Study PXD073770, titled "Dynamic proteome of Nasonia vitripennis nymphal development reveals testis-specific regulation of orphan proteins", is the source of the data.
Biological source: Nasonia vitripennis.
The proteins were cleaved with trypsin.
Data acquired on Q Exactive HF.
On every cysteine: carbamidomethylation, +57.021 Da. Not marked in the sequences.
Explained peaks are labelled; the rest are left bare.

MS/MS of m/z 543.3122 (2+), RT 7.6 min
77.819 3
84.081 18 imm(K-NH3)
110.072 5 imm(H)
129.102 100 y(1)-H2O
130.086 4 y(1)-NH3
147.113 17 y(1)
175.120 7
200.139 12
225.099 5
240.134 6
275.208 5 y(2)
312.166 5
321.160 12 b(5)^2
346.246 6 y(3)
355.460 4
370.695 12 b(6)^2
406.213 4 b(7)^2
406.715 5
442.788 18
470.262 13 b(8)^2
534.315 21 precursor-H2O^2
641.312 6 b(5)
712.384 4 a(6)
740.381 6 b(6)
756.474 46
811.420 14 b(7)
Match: RFEAHVAKK - probable, 95%
Modified residues: none; Molecular formula: C49H80N16O12; Theoretical neutral mass: 1084.6142 Da